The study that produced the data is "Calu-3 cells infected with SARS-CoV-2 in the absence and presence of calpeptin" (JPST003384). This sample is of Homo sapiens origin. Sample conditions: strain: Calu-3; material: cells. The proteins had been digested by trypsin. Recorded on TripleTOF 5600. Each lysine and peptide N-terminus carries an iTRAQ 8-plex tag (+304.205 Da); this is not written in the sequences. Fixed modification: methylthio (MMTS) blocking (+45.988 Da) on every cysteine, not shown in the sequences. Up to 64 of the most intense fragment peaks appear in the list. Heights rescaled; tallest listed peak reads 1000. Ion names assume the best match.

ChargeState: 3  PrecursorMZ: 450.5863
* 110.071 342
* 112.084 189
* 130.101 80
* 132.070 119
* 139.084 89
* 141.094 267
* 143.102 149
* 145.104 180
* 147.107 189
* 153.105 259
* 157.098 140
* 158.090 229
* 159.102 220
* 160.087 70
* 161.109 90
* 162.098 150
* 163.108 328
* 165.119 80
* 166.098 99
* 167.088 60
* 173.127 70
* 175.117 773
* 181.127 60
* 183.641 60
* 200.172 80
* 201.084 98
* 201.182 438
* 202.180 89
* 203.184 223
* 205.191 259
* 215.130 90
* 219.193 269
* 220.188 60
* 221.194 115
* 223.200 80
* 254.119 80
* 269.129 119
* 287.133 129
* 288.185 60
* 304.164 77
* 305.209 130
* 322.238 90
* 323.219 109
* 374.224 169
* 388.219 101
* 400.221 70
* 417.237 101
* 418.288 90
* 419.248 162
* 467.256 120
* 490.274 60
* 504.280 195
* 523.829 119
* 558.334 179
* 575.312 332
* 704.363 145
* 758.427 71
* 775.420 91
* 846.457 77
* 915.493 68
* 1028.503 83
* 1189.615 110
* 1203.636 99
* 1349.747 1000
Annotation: 175.117 [y1], 304.164 [y2], 504.280 [y4], 575.312 [y5], 704.363 [y6], 419.248 [b1], 288.185 [b2^2+], 388.219 [b4^2+], 846.457 [b5], 467.256 [b6^2+], 158.090 [y1-17], 287.133 [y2-17], 400.221 [y3-17], 558.334 [b2-17], 915.493 [b6-18], 1349.747 [p]
Possible sequences:
* NRAEASLER (confident, 99%)
PTMs: only the fixed ones
Chemical formula: C48[13C]7H96N19[15N]O19
Calculated monoisotopic mass: 1348.7366 Da
Precursor mass error: +0.4 ppm
Explained intensity: 36%
Backbone bonds with an ion: 8 of 8
Neutral mass: 1348.737 Da